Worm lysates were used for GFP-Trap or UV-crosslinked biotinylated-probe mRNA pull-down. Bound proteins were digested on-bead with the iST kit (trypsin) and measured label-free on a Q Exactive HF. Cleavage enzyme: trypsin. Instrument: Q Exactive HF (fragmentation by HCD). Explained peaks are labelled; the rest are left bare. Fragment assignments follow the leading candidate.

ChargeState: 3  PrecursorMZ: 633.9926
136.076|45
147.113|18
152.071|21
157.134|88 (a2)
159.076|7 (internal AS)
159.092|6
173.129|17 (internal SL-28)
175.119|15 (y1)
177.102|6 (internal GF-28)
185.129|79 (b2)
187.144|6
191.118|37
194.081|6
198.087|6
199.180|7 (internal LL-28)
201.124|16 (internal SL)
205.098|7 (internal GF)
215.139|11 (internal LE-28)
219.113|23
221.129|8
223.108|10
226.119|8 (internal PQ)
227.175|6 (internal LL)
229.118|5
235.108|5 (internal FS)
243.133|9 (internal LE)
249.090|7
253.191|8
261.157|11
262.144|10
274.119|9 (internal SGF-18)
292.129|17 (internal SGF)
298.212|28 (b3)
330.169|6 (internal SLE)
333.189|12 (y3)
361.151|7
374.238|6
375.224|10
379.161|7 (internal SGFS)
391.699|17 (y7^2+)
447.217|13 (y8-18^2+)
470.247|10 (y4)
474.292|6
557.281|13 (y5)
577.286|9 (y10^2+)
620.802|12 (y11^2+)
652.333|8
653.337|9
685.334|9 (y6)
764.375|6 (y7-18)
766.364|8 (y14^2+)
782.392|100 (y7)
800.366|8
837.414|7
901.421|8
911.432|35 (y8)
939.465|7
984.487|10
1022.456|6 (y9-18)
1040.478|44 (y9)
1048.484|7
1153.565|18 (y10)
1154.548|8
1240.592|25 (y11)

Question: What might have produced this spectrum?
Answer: ALLASGFSLEEPQSHASR
Reliability: firm
Competing matches: none

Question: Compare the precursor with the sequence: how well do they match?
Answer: m/z calculated: 633.9902. Resulting error: +3.9 ppm.

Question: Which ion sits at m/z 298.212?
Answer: m/z 298.212: b3, the first 3 residues (ALL), charge 1+.